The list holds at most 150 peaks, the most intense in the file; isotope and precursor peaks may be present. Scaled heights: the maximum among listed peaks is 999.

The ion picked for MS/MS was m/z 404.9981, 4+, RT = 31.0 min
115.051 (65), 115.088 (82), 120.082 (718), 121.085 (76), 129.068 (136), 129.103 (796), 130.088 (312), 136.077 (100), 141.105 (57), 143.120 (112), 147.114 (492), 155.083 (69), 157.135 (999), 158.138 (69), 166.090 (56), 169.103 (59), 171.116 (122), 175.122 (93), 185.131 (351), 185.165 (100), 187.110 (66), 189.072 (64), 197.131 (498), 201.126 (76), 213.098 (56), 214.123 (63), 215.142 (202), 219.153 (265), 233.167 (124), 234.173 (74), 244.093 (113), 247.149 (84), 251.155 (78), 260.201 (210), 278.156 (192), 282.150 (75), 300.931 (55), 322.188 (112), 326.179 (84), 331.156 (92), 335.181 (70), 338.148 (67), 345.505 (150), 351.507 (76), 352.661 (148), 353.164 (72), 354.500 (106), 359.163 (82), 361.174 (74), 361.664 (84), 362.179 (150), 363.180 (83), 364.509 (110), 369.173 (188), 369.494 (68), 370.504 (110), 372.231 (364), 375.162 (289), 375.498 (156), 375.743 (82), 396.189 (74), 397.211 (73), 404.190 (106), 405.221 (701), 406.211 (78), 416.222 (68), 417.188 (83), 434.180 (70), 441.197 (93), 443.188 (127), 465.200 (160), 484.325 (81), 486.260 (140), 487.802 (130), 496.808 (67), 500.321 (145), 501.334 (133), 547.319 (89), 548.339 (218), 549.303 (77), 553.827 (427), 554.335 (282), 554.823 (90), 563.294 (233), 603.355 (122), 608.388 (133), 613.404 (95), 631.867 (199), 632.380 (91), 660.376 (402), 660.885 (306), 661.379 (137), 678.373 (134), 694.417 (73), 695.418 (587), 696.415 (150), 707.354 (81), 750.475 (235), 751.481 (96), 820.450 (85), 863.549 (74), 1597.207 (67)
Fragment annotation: 147.114 y1, 372.231 y4, 500.321 y5, 613.404 y6, 750.475 y7, 375.743 y7²⁺, 863.549 y8, 553.827 y10²⁺, 603.355 y11²⁺, 631.867 y12²⁺, 660.376 y13²⁺, 185.131 b2, 129.103 y1-H2O, 130.088 y1-NH3, 201.126 y2-NH3, 487.802 y9-NH3²⁺, 157.135 a2, 158.138 a2+i, 751.481 y7+i
Proposed peptide: AILGGVDQIHIKPGAK (0.99)
Mods: none
Elemental formula: C73H125N21O20
Theoretical neutral mass: 1615.9410 Da
Matched intensity: 33%
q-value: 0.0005
Organism: Homo sapiens
Measured neutral mass: 1615.963 Da
Peptide ends: one end was not made by the enzyme
Order not shown by the fragments: A1-I2, D7-Q8, P13-A15

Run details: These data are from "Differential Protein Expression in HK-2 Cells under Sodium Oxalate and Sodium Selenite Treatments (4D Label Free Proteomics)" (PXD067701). Sampled organism(s): Homo sapiens. Sample conditions: strain: HK-2; material: cells. The digestion used trypsin. Acquired on Q Exactive with HCD.